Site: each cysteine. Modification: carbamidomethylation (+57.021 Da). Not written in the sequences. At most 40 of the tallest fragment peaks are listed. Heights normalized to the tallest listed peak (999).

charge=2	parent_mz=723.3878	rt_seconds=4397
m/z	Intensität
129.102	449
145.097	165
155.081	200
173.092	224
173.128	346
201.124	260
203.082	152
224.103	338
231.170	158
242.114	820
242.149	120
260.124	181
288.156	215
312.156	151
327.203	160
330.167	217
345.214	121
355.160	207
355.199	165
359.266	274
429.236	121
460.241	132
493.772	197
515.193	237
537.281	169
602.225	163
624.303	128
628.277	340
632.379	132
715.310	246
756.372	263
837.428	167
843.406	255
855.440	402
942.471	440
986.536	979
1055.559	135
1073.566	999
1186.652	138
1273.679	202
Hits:
  ATSISPEQCIKVL: 99%
Molecular formula: C62H108N16O21S
Mass error: +1.0 ppm
Matched intensity: 66%
Cleavages seen: 7 of 12
Protein's organism: Homo sapiens
Explained peaks: 231.170 y2, 359.266 y3, 632.379 y5, 986.536 y8, 493.772 y8++, 1073.566 y9, 537.281 y9++, 1186.652 y10, 1273.679 y11, 173.092 b2, 260.124 b3, 460.241 b5, 1055.559 y9-H2O, 155.081 b2-H2O, 242.114 b3-H2O, 355.199 b4-H2O, 145.097 a2, 173.128 int(SI-CO), 201.124 int(SI), 288.156 int(SIS), 355.160 int(PEQ), 515.193 int(PEQC), 628.277 int(PEQCI), 756.372 int(PEQCIK)

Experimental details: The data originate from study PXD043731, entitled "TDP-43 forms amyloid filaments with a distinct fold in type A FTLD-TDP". The origin of the sample is Homo sapiens. Peptides were generated by digestion with chymotrypsin. Instrument and fragmentation method: Orbitrap Eclipse, HCD.